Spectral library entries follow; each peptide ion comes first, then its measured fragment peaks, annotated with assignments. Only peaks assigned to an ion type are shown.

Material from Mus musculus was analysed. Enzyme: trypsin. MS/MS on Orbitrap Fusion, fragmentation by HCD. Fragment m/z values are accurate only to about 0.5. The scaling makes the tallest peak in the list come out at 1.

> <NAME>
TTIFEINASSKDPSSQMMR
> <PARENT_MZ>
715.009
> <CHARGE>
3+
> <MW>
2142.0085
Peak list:
- 157.10: 0.09 = y1-H2O
- 175.12: 0.32 = y1
- 185.10: 0.17 = b2-H2O
- 203.10: 0.23 = b2
- 298.17: 0.16 = b3-H2O
- 316.16: 0.09 = b3
- 627.33: 0.08 = y11 2+
- 662.64: 0.08 = y12 2+
- 719.73: 0.14 = y13 2+
- 776.36: 0.18 = y14 2+
- 836.38: 0.41 = y7
- 837.38: 0.18 = y7 iso1
- 841.19: 0.39 = y15 2+
- 914.63: 1.00 = y16 2+
- 951.39: 0.13 = y8
- 971.15: 0.49 = y17 2+
- 1012.51: 0.05 = y18-H2O 2+
- 1079.62: 0.08 = y9
- 1166.54: 0.07 = y10
- 1253.58: 0.07 = y11
- 1254.60: 0.05 = y11 iso1
Confidence: high

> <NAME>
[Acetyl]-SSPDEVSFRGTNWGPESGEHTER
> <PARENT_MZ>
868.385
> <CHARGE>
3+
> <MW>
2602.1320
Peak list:
- 159.11: 0.16 = imm W
- 175.09: 0.11 = y1
- 199.16: 0.13 = b2-H2O
- 314.16: 0.06 = b3
- 405.27: 0.05 = y3
- 429.21: 0.11 = b4
- 521.29: 0.24 = y9 2+
- 542.34: 0.09 = y4
- 550.01: 0.27 = y10 2+
- 642.99: 0.11 = y11 2+
- 728.41: 0.13 = y6
- 796.84: 1.00 = y21 3+
- 825.68: 0.27 = y22 3+
- 856.75: 0.18 = y15 2+
- 862.73: 0.29 = p-H2O 3+
- 930.58: 0.23 = y16 2+
- 944.48: 0.08 = y8
- 974.21: 0.84 = y17 2+
- 1023.75: 0.50 = y18 2+
- 1041.51: 0.30 = y9
- 1088.28: 0.29 = y19 2+
- 1098.54: 0.23 = y10
- 1099.53: 0.14 = y10 iso1
- 1145.80: 0.42 = y20 2+
- 1194.36: 0.50 = y21 2+
- 1319.60: 0.07 = b12
Confidence: high

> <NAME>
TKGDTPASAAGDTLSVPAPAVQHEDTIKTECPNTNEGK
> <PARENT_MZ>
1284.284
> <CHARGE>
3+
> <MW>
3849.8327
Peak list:
- 129.10: 0.06 = y1-H2O
- 204.14: 0.06 = y2
- 230.13: 0.05 = b2
- 384.29: 0.03 = b4-H2O
- 402.21: 0.11 = b4
- 403.16: 0.03 = b4 iso1
- 430.26: 0.04 = y4-NH3
- 447.24: 0.06 = y4
- 485.30: 0.11 = b5-H2O
- 503.23: 0.16 = b5
- 504.36: 0.06 = b5 iso1
- 653.50: 0.04 = b7-H2O
- 671.36: 0.08 = b7
- 758.40: 0.04 = b8
- 759.42: 0.13 = y7
- 760.40: 0.07 = y7 iso1
- 812.32: 0.04 = b9-NH3
- 829.43: 0.09 = b9
- 830.38: 0.04 = b9 iso1
- 862.38: 0.12 = y8
- 863.43: 0.05 = y8 iso1
- 900.52: 0.10 = b10
- 901.51: 0.05 = b10 iso1
- 908.69: 0.08 = y16 2+
- 972.74: 0.09 = y17 2+
- 1072.56: 0.12 = b12
- 1073.56: 0.08 = b12 iso1
- 1092.48: 0.11 = y10
- 1093.51: 0.08 = y10 iso1
- 1106.40: 0.34 = y20 2+
- 1190.40: 1.00 = y22 2+
- 1209.23: 0.13 = b25 2+
- 1286.65: 0.17 = b14
- 1380.68: 0.09 = b28 2+
- 1390.48: 0.16 = y26 2+
- 1454.72: 0.04 = b16-H2O
- 1472.77: 0.07 = b16
- 1473.75: 0.07 = b16 iso1
Confidence: high